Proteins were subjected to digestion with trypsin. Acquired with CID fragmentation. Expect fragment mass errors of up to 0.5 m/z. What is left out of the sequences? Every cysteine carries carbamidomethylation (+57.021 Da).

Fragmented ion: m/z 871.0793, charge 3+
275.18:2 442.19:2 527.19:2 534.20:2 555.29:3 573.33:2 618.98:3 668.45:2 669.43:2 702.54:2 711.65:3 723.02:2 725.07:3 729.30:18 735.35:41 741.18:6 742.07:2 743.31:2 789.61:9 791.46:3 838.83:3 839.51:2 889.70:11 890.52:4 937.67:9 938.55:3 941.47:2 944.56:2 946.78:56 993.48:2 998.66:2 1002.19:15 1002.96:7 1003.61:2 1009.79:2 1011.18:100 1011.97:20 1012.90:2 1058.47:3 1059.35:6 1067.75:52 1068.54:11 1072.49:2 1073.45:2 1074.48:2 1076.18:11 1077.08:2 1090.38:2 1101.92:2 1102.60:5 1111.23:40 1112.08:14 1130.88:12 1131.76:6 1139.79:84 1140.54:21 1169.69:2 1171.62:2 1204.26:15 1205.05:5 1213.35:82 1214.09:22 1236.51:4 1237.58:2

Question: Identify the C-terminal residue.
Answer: The residue is lysine (K).

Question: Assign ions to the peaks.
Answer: 618.98 (y(10)²⁺) | 725.07 (y(12)²⁺) | 741.18 (y(19)³⁺) | 743.31 (y(6)) | 789.61 (y(13)²⁺) | 838.83 (y(14)²⁺) | 889.70 (y(15)²⁺) | 937.67 (y(16)-H2O²⁺) | 946.78 (y(16)²⁺) | 1002.19 (y(17)-H2O²⁺) | 1011.18 (y(17)²⁺) | 1058.47 (y(18)-H2O²⁺) | 1067.75 (y(18)²⁺) | 1111.23 (y(19)²⁺) | 1130.88 (y(20)-H2O²⁺ or y(20)-NH3²⁺) | 1139.79 (y(20)²⁺) | 1204.26 (y(21)-H2O²⁺) | 1213.35 (y(21)²⁺) | 1236.51 (y(10)) | 1237.58 (y(10) M+1)

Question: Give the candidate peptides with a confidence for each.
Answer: SVFGSLENTVELVYENSSHEDQK
Confidence: very high, 99%

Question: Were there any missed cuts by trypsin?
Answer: No site was missed.

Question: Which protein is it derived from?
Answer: Alkyl hydroperoxide reductase, subunit F (ahpF, Q6MK91, Bdellovibrio bacteriovorus), residues 12 to 34.

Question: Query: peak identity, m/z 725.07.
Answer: Ion: y(12)²⁺. m/z: 725.07. Corresponds to the last 12 residues (LVYENSSHEDQK), charge 2+.